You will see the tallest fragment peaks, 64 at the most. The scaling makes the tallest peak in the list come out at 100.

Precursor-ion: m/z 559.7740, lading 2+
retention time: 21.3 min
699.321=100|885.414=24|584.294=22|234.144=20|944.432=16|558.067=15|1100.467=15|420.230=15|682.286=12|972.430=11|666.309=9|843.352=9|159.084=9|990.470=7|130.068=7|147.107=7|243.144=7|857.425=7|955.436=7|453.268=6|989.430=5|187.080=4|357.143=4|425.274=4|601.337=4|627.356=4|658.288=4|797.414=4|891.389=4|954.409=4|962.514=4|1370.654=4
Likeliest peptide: RAPQMDWSK - high
Molecular formula: C48H75N15O14S | Error: -0.4 ppm | Organism: Mus musculus | Precursor neutral mass: 1117.533 Da | Order taken from the database: R1-A2, P3-M5
Fragment assignments:
m/z 699.321: b6
m/z 584.294: b5
m/z 234.144: y2
m/z 944.432: y8-H2O
m/z 682.286: b6-NH3
m/z 972.430: b8
m/z 891.389: y7
m/z 954.409: b8-H2O

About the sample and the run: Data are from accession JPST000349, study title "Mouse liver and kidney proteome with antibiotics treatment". organism=Mus musculus. Experimental condition: material: kidney. Protein cleavage by trypsin. The peptides were measured on TripleTOF 5600.